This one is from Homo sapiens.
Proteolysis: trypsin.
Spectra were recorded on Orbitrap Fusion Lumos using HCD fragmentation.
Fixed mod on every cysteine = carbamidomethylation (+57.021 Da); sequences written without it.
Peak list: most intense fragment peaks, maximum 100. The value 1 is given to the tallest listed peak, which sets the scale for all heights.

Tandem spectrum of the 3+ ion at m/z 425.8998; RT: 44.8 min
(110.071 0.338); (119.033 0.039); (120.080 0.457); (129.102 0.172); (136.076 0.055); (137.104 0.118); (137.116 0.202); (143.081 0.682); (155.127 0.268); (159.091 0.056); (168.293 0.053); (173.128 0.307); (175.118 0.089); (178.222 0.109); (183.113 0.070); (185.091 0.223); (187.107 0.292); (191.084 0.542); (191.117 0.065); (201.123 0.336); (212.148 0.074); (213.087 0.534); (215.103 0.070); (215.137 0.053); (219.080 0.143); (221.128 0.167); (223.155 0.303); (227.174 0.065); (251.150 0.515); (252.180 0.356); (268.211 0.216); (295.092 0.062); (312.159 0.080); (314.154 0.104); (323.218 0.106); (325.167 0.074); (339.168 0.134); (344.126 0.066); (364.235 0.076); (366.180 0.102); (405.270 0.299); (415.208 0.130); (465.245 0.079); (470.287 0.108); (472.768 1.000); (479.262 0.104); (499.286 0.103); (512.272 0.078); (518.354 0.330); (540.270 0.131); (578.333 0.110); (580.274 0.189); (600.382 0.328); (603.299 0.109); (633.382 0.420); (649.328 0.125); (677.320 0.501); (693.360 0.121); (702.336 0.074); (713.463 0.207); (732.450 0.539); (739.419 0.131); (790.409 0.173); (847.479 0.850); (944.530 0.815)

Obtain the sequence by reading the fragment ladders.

Precursor neutral mass is 1274.678 Da (m/z 425.8998, charge state 3+).

The y ladder begins at 19.018 (water plus a proton) and is read from the C-terminus:
y1 155.127: +136.109 = K(+8.01)
y2 268.211: +113.084 = L/I
y3 405.270: +137.059 = H
y4 518.354: +113.084 = L/I
y5 633.382: +115.028 = D
y6 732.450: +99.068 = V
y7 847.479: +115.029 = D
y8 944.530: +97.051 = P
From the last y ion up to MH+: 331.15 = an unresolved gap

Combined: {331.15}PDVDLHLK(+8). These steps give only the mass of each gap. Read L as L or I.

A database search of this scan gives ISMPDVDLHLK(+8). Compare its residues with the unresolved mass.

331.15 = ISM (calculated 331.157)
Peptide mass: 1274.678 Da (calculated).

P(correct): 99%
Assignments: 110.071: imm H, 137.116: y1-H2O, 155.127: y1, 173.128: a2, 183.113: b2-H2O, 201.123: b2, 268.211: y2, 314.154: b3-H2O, 344.126: MPD internal, 364.235: LHL internal, 366.180: DLH internal, 405.270: y3, 465.245: VDLH internal, 472.768: y8^2+, 479.262: DLHL internal, 518.354: y4, 540.270: PDVDL internal, 633.382: y5, 732.450: y6, 847.479: y7, 944.530: y8